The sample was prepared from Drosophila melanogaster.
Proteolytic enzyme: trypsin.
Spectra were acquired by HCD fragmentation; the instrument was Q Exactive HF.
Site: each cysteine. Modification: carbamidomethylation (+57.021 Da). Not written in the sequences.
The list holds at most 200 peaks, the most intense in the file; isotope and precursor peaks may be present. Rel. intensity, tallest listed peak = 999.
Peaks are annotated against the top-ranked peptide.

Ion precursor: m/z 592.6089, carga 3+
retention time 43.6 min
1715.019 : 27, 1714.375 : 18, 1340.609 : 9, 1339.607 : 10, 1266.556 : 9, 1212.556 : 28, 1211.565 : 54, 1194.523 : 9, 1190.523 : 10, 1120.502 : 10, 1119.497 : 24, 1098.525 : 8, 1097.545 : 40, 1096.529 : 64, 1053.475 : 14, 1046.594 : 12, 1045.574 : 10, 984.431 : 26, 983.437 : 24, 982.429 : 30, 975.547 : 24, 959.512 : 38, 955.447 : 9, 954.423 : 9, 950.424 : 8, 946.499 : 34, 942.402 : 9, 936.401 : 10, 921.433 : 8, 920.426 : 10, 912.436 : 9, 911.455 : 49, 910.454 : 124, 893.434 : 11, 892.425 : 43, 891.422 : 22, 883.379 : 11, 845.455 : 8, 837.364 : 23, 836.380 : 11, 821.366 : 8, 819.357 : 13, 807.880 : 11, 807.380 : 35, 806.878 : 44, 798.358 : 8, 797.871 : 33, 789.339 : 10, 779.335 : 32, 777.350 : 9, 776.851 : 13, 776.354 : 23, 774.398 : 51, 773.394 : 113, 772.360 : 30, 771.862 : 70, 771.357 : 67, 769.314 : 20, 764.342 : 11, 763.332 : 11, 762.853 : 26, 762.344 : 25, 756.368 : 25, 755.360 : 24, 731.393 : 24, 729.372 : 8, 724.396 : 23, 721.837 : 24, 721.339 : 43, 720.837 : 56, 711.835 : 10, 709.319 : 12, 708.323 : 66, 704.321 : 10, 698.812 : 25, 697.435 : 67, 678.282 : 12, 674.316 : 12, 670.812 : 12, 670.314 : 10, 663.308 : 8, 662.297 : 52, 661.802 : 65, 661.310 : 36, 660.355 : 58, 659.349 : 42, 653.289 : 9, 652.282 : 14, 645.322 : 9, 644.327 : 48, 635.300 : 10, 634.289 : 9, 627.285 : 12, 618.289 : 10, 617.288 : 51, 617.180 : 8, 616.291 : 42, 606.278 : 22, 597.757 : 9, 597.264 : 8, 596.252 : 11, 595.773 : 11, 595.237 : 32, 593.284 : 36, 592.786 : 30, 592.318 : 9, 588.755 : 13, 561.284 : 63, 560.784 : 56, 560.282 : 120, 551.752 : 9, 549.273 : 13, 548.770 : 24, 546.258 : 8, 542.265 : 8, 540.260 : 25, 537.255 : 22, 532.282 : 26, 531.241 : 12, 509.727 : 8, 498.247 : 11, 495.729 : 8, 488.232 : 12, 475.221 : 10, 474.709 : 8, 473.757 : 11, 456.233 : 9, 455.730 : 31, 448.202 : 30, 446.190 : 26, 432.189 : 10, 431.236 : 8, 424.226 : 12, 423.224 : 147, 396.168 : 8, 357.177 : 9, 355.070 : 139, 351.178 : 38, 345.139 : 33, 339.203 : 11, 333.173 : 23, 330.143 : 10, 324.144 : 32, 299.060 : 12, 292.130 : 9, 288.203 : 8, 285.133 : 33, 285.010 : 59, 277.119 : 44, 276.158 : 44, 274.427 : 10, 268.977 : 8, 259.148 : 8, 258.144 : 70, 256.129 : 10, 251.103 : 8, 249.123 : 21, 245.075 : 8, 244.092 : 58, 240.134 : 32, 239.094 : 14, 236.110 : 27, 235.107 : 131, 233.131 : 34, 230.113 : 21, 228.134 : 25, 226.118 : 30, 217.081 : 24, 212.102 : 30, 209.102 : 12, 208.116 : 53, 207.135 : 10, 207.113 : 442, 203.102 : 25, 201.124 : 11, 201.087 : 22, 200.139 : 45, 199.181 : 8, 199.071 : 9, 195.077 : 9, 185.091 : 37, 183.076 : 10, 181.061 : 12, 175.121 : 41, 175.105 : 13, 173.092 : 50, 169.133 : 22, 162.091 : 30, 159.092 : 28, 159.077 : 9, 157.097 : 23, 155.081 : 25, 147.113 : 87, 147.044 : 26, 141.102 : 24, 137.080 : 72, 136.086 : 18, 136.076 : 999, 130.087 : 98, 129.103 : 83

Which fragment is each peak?
y1-H2O+ = 129.103, y1-NH3+ = 130.087, imm(Y) = 136.076, imm(Y) iso1 = 137.080, y1+ = 147.113, internal-AT-H2O = 155.081, imm(W) = 159.092, internal-AT = 173.092, internal-TT-H2O = 185.091, internal-TT = 203.102, a2+ = 207.113, a2+ iso1 = 208.116, internal-TQ-H2O = 212.102, internal-TQ = 230.113, b2+ = 235.107, b2+ iso1 = 236.110, internal-QD = 244.092, internal-FE-CO = 249.123, y2-H2O+ = 258.144, y2-H2O+ iso1 = 259.148, y2+ = 276.158, internal-FE = 277.119, internal-HF = 285.133, internal-WH = 324.144, internal-TQD = 345.139, internal-HNV = 351.178, y3+ = 423.224, y3+ iso1 = 424.226, internal-TTQD = 446.190, y7++ = 455.730, y7++ iso1 = 456.233, internal-HNVH = 488.232, internal-NVHF = 498.247, internal-WHNV = 537.255, y8-NH3++ = 540.260, y4-H2O+ = 542.265, y8++ = 548.770, y8++ iso1 = 549.273, y4+ = 560.282, y4+ iso1 = 561.284, y9++ = 606.278, y5+ = 659.349, y10-H2O++ = 661.310, y10-NH3++ = 661.802, y10++ = 670.314, y10++ iso1 = 670.812, y11-H2O++ = 711.835, y11++ = 720.837, y11++ iso1 = 721.339, y11++ iso2 = 721.837, y6-NH3+ = 756.368, y12-NH3++ = 762.853, y12++ = 771.357, y12++ iso1 = 771.862, y12++ iso2 = 772.360, y6+ = 773.394, y6+ iso1 = 774.398, y13-H2O++ = 797.871, y13-NH3++ = 798.358, y13++ = 806.878, y13++ iso1 = 807.380, y13++ iso2 = 807.880, y7+ = 910.454, y7+ iso1 = 911.455, y8+ = 1096.529, y9-NH3+ = 1194.523, y9+ = 1211.565, y10+ = 1339.607, y10+ iso1 = 1340.609

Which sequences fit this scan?
YATTQDWHNVHFEK (99%)